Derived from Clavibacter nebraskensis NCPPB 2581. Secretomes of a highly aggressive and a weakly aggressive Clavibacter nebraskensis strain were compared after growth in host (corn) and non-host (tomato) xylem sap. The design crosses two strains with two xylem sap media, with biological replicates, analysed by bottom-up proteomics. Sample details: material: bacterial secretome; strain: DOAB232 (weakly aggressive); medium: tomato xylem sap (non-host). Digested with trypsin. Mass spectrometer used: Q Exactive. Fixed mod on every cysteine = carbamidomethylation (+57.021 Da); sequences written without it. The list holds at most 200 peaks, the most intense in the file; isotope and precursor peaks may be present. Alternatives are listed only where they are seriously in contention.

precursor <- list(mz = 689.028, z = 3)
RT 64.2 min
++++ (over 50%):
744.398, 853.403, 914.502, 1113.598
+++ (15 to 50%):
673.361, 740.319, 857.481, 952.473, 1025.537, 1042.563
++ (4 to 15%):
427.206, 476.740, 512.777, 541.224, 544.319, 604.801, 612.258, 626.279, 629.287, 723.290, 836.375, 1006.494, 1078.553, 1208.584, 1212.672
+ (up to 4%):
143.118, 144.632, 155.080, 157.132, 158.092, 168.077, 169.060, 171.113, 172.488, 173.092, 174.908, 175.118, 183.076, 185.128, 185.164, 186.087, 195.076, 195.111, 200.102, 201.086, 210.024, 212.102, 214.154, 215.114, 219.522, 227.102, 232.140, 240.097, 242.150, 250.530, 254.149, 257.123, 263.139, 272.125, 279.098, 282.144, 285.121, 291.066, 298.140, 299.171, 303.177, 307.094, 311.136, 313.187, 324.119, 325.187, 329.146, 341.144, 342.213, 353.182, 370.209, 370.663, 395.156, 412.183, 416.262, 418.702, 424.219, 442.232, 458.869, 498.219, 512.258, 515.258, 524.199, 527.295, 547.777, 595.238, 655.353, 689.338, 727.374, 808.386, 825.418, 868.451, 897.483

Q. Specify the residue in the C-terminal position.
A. Arginine, i.e. R.

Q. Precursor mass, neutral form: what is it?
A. 2064.062 Da, from (m/z − 1.00728) × 3.

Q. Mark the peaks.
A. y1 at 175.118; y2 at 232.140; y3 at 303.177; y4 at 416.262; y5 at 544.319; y6 at 673.361; y7 at 744.398; y8 at 857.481; y9 at 914.502; y10 at 1042.563; y11 at 1113.598; y12 at 1212.672; b2 at 212.102; b3 at 341.144; b4 at 412.183; b5 at 541.224; b6 at 612.258; b7 at 740.319; b8 at 853.403; b9 at 952.473; b12 at 1208.584; y1-NH3 at 158.092; y2-NH3 at 215.114; y5-NH3 at 527.295; y6-H2O at 655.353; y7-NH3 at 727.374; y9-NH3 at 897.483; y10-NH3 at 1025.537; y10-H2O++ at 512.777; b2-NH3 at 195.076; b3-NH3 at 324.119; b4-NH3 at 395.156; b5-NH3 at 524.199; b6-NH3 at 595.238; b7-NH3 at 723.290; b8-NH3 at 836.375; VA-CO internal at 143.118; IA-CO internal at 157.132; VA internal at 171.113; EA-CO internal at 173.092; EA-H2O internal at 183.076; IA internal at 185.128; QG internal at 186.087; AQ internal at 200.102; EA internal at 201.086; QL-CO internal at 214.154; PE internal at 227.102; QL internal at 242.150; AQG internal at 257.123; AEA internal at 272.125; PEA internal at 298.140; VAQ internal at 299.171; EAQ-H2O internal at 311.136; AQL internal at 313.187; EAQ internal at 329.146; AQGI internal at 370.209; EAQL internal at 442.232; PEAEA internal at 498.219; PEAEAQ internal at 626.279

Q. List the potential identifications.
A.
* NPEAEAQLVAQGIAEQLAGR 99%

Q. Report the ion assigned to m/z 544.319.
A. m/z 544.319 is identified as y5, representing the last 5 residues (QLAGR), charge 1+.

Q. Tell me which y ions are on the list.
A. y1, y2, y3, y4, y5, y6, y7, y8, y9, y10, y11 and y12.